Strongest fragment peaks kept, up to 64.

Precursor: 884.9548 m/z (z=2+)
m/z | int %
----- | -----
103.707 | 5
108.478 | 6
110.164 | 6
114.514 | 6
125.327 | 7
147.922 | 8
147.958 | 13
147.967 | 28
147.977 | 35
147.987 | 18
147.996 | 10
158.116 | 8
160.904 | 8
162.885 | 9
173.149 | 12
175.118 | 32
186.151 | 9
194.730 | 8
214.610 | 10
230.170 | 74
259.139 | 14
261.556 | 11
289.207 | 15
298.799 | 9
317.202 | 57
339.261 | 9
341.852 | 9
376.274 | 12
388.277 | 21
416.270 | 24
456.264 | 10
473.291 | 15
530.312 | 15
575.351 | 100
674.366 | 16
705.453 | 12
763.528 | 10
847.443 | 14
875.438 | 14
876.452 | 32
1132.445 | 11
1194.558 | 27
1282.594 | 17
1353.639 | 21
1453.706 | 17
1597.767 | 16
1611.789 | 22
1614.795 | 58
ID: (+229.16)-SVGGSGGGSFGDSLVTR
P(correct): 0.99
Precursor mass error: -0.2 ppm; Explained intensity: 50%; Backbone bonds with an ion: 8 of 16; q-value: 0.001; Source protein: Prelamin-A/C (LMNA, A0A8C0TCD0); Position in protein: 629-645; Species: Canis lupus; Order not shown by the fragments: S5-G6, G7-S9, F10-D12, S13-T16
Fragment matches:
y5+: 575.351
tag ion: 230.170
b1+: 317.202
y1+: 175.118
b12+: 1194.558
b2+: 416.270
y15+: 1353.639
a2+: 388.277
b6+: 674.366
a1+: 289.207
b3+: 473.291
b4+: 530.312
y2-NH3+: 259.139
b9+: 875.438
a9+: 847.443

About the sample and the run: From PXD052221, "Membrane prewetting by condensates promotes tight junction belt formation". This sample is of Canis lupus familiaris origin. Time-resolved APEX2 proximity proteomics of ZO-1 in MDCK-II cells after a calcium switch, to follow how tight junction composition changes during belt assembly. Samples are compared with the calcium-depleted state (time zero) using TMT10plex labelling. Digestion of the proteins employed trypsin. Spectra were acquired on Orbitrap Fusion Lumos.